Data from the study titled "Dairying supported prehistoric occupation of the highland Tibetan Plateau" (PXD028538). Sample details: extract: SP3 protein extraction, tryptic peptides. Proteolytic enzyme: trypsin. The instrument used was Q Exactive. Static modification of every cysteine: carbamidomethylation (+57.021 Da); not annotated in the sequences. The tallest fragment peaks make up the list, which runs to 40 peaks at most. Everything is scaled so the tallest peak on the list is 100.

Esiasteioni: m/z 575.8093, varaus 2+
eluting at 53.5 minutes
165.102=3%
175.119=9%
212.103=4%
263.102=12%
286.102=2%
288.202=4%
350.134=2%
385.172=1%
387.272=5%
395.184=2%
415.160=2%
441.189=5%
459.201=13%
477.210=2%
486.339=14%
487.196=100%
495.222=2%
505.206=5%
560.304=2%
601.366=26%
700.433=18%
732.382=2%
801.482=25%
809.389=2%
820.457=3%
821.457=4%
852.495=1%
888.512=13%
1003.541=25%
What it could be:
- FDSTVDVVLR 0.99
Mods: none
Error: +0.9 ppm
Intensity explained: 50%
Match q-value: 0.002
Fragment assignments: [(175.12, "y(1) +R"), (288.20, "y(2) +L"), (387.27, "y(3) +V"), (486.34, "y(4) +V"), (601.37, "y(5) +D"), (700.43, "y(6) +V"), (801.48, "y(7) +T"), (888.51, "y(8) +S"), (1003.54, "y(9) +D"), (263.10, "b(2) +FD"), (350.13, "b(3) +S")]